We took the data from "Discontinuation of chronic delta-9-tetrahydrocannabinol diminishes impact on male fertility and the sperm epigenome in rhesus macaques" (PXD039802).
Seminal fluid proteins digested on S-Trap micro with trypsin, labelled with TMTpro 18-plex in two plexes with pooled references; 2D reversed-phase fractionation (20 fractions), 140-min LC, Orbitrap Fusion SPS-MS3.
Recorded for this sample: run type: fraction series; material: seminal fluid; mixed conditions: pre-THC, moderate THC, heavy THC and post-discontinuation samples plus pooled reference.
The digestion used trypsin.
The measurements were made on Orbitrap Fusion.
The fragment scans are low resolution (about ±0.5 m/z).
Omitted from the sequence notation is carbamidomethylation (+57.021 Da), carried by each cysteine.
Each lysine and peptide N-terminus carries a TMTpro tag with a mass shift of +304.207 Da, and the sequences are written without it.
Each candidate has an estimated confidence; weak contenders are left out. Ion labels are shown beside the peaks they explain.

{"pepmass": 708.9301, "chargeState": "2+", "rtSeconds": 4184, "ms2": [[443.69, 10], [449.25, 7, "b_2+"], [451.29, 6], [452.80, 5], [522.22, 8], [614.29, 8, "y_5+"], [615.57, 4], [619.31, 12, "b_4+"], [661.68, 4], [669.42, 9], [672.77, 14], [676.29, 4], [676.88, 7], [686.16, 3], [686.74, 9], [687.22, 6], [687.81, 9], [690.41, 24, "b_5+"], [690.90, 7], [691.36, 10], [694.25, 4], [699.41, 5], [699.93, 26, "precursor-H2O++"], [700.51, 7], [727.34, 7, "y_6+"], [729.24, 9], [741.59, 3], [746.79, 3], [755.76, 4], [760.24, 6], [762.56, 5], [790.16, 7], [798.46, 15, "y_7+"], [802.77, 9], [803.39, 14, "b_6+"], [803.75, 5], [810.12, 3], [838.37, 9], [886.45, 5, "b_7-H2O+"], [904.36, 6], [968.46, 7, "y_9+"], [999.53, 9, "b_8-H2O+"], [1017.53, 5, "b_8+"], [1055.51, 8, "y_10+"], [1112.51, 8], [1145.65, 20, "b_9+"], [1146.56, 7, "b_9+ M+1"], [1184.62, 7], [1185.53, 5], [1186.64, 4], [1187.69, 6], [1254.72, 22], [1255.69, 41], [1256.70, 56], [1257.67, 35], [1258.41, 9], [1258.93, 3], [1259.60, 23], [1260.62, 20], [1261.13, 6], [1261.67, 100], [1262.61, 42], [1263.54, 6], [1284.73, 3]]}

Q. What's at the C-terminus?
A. The residue is arginine (R).

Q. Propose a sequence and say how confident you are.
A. GSGLALTLQPR
Assignment confidence: 99%

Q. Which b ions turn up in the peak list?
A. b2, b4, b5, b6, b8 and b9.

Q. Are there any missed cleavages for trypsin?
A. No missed cleavages.